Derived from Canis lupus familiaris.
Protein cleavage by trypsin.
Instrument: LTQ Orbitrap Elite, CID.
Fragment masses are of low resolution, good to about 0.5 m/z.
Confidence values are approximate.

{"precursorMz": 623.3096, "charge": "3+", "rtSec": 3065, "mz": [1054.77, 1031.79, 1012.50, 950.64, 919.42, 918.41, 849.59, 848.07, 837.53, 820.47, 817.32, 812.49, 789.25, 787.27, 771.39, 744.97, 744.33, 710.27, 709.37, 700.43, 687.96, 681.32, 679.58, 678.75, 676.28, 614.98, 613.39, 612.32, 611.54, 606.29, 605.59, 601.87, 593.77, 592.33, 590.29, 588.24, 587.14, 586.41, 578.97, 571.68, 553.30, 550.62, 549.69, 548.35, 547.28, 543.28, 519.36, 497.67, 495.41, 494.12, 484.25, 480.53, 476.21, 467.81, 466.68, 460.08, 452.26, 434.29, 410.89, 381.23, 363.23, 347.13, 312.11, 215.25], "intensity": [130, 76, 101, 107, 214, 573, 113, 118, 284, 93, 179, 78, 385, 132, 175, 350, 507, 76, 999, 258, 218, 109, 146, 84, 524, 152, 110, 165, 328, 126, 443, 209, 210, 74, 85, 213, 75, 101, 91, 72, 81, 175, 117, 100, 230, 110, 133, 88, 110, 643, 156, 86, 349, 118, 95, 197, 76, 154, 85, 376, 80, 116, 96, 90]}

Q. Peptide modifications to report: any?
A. Yes, it bears oxidation on M2 and oxidation on M15.

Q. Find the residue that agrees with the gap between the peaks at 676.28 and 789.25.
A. gap=112.97; residue=leucine or isoleucine (L/I); residue mass=113.08

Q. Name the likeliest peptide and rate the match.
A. TM(+15.99)QGLEIELQSQLSM(+15.99)K
Certainty: 0.99

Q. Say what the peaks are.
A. 709.37 y6 | 494.12 y4 | 918.41 b8 | 676.28 b6 | 744.33 b13(2+) | 789.25 b7 | 381.23 y3 | 476.21 y8(2+) | 837.53 y7 | 547.28 b5 | 687.96 b12(2+) | 919.42 b8 iso1 | 771.39 b7-18 | 434.29 b4 | 614.98 b11-18(2+) | 950.64 y8 | 548.35 b5 iso1 | 710.27 y6 iso1

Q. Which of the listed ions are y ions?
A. y3, y4, y6, y7 and y8.

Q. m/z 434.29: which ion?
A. The identity of the m/z 434.29 peak is b4: the first 4 residues (TMQG), charge 1+.

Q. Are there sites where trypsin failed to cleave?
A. There are none.